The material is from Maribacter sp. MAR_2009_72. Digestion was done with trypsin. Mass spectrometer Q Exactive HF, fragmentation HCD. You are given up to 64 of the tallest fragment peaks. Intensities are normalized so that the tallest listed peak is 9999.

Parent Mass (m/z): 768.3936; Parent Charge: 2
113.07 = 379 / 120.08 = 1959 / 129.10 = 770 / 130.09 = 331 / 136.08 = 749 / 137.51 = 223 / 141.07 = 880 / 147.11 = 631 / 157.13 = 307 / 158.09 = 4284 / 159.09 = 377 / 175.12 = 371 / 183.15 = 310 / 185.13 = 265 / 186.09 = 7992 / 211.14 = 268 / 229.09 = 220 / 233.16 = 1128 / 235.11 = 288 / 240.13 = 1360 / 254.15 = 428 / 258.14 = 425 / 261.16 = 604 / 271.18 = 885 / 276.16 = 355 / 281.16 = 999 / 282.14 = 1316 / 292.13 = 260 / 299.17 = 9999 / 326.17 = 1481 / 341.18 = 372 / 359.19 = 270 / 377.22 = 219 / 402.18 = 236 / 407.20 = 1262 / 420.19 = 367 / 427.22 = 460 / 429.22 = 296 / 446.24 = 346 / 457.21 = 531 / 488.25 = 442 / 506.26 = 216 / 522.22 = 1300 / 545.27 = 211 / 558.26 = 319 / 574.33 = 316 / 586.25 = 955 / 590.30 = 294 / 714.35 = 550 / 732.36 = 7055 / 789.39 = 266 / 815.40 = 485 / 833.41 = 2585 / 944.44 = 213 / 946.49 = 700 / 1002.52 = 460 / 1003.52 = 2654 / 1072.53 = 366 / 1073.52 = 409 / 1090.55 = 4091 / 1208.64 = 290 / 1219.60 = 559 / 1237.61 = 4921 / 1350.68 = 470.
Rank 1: NAIFSGLTPLDMEK
Confidence: confident, 99%
Mods: none
Calculated monoisotopic mass: 1534.7701 Da
Bond coverage: 11 of 13
Precursor neutral mass: 1534.773 Da
Order not fixed by the main ion series: N1-A2, P9-L10
Matched peaks:
113.07 = 379 [unassigned] / 120.08 = 1959 [immonium F] / 129.10 = 770 [y1-H2O] / 130.09 = 331 [y1-NH3] / 136.08 = 749 [unassigned] / 137.51 = 223 [unassigned] / 141.07 = 880 [unassigned] / 147.11 = 631 [y1] / 157.13 = 307 [internal AI-CO] / 158.09 = 4284 [a2] / 159.09 = 377 [unassigned] / 175.12 = 371 [unassigned] / 183.15 = 310 [internal PL-CO] / 185.13 = 265 [internal AI] / 186.09 = 7992 [b2] / 211.14 = 268 [internal PL] / 229.09 = 220 [unassigned] / 233.16 = 1128 [internal IF-CO] / 235.11 = 288 [internal FS] / 240.13 = 1360 [unassigned] / 254.15 = 428 [unassigned] / 258.14 = 425 [y2-H2O] / 261.16 = 604 [internal IF] / 271.18 = 885 [a3] / 276.16 = 355 [y2] / 281.16 = 999 [b3-H2O] / 282.14 = 1316 [b3-NH3] / 292.13 = 260 [internal FSG] / 299.17 = 9999 [b3] / 326.17 = 1481 [internal PLD] / 341.18 = 372 [unassigned] / 359.19 = 270 [internal SGLT] / 377.22 = 219 [unassigned] / 402.18 = 236 [unassigned] / 407.20 = 1262 [y3] / 420.19 = 367 [unassigned] / 427.22 = 460 [internal TPLD] / 429.22 = 296 [b4-NH3] / 446.24 = 346 [b4] / 457.21 = 531 [internal PLDM] / 488.25 = 442 [unassigned] / 506.26 = 216 [unassigned] / 522.22 = 1300 [y4] / 545.27 = 211 [unassigned] / 558.26 = 319 [unassigned] / 574.33 = 316 [unassigned] / 586.25 = 955 [internal PLDME] / 590.30 = 294 [b6] / 714.35 = 550 [y6-H2O] / 732.36 = 7055 [y6] / 789.39 = 266 [unassigned] / 815.40 = 485 [y7-H2O] / 833.41 = 2585 [y7] / 944.44 = 213 [unassigned] / 946.49 = 700 [y8] / 1002.52 = 460 [unassigned] / 1003.52 = 2654 [y9] / 1072.53 = 366 [y10-H2O] / 1073.52 = 409 [y10-NH3] / 1090.55 = 4091 [y10] / 1208.64 = 290 [unassigned] / 1219.60 = 559 [y11-H2O] / 1237.61 = 4921 [y11] / 1350.68 = 470 [unassigned].